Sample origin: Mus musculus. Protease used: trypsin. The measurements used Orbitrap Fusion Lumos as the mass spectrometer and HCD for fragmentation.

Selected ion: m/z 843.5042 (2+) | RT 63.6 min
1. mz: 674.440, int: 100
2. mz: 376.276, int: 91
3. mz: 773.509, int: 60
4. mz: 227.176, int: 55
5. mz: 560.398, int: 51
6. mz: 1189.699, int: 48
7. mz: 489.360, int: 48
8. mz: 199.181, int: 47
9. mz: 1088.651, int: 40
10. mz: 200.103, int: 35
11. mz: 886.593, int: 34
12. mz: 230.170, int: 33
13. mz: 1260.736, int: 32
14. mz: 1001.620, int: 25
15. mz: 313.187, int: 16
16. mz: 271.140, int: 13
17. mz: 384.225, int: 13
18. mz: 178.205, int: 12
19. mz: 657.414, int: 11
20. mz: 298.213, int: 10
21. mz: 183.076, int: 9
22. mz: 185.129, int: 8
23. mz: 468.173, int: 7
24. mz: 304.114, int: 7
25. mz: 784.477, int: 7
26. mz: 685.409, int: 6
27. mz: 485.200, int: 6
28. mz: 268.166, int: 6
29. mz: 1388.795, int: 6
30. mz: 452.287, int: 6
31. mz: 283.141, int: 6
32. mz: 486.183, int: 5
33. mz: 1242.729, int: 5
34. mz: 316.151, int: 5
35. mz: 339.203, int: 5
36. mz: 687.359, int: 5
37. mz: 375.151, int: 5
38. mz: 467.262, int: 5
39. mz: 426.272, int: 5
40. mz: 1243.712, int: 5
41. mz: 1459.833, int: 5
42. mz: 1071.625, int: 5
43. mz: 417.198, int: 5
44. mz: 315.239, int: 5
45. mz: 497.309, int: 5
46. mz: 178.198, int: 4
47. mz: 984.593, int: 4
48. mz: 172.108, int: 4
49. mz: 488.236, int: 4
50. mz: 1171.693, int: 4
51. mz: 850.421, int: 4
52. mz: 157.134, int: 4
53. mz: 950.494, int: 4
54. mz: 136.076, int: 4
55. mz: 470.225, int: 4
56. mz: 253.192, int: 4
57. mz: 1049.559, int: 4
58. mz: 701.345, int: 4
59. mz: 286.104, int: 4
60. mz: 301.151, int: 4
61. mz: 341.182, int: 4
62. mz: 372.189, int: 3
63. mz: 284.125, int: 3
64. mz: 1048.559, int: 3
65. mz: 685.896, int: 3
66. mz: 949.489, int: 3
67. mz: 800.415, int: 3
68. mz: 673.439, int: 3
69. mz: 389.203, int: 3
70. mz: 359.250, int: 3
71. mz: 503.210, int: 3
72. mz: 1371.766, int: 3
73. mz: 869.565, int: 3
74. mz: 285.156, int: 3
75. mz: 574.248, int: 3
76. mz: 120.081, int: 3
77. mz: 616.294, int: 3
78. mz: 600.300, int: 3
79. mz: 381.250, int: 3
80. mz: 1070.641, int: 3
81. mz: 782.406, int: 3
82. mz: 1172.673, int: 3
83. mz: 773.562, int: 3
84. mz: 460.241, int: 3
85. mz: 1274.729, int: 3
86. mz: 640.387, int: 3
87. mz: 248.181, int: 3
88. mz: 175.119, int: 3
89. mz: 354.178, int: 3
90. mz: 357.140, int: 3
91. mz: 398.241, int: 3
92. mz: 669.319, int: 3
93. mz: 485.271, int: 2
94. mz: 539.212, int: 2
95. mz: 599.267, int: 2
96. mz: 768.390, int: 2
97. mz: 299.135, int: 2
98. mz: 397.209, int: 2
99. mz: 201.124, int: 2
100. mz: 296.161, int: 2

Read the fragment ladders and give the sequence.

The precursor is at m/z 843.5042, its charge is 2+, and its neutral mass is 1684.994 Da.

Reading from the C-terminal end, the y series starts at water plus a proton (19.018):
y1 376.276: +357.258 = K(+229.16)
y2 489.360: +113.084 = L/I
y3 560.398: +71.038 = A
y4 674.440: +114.042 = N
y5 773.509: +99.069 = V
y6 886.593: +113.084 = L/I
y7 1001.620: +115.027 = D
y8 1088.651: +87.031 = S
y9 1189.699: +101.048 = T
y10 1260.736: +71.037 = A
y11 1388.795: +128.059 = Q
y12 1459.833: +71.038 = A
The whole peptide (MH+) lies 226.17 above the last y ion, matching possibly L/I + L/I

b ions in order from the N-terminus, measured from a proton (1.007):
b2 227.176: +226.169 = possibly L/I + L/I
b3 298.213: +71.037 = A
b4 426.272: +128.059 = Q
b5 497.309: +71.037 = A
b ion 800.415: +303.106 = unidentified residues

So far the sequence reads <226.169>AQATSDLVNALK[+229.1629], with masses in place of the unread parts. L is written for L/I.

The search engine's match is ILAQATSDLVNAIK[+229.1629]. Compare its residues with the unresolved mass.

226.169 = IL (calculated 226.168)
Peptide mass: 1684.993 Da (calculated).

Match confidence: 99%
Fragment matches:
- 376.276: y1
- 489.360: y2
- 560.398: y3
- 674.440: y4
- 773.509: y5
- 886.593: y6
- 1001.620: y7
- 1088.651: y8
- 1189.699: y9
- 1260.736: y10
- 1388.795: y11
- 1459.833: y12
- 227.176: b2
- 298.213: b3
- 426.272: b4
- 497.309: b5
- 800.415: b8
- 359.250: y1-NH3
- 657.414: y4-NH3
- 869.565: y6-NH3
- 984.593: y7-NH3
- 1070.641: y8-H2O
- 1071.625: y8-NH3
- 1171.693: y9-H2O
- 1172.673: y9-NH3
- 1242.729: y10-H2O
- 1243.712: y10-NH3
- 1371.766: y11-NH3
- 685.896: y11-H2O++
- 782.406: b8-H2O
- 199.181: a2
- 157.134: internal LA-CO
- 172.108: internal AQ-CO
- 185.129: internal LA
- 200.103: internal AQ
- 271.140: internal AQA
- 283.141: internal QAT-H2O
- 285.156: internal VNA
- 286.104: internal TSD-H2O
- 301.151: internal QAT
- 304.114: internal TSD
- 313.187: internal LAQ
- 316.151: internal SDL
- 372.189: internal AQAT
- 375.151: internal ATSD
- 384.225: internal LAQA
- 398.241: internal LVNA
- 417.198: internal TSDL
- 230.170: whole tag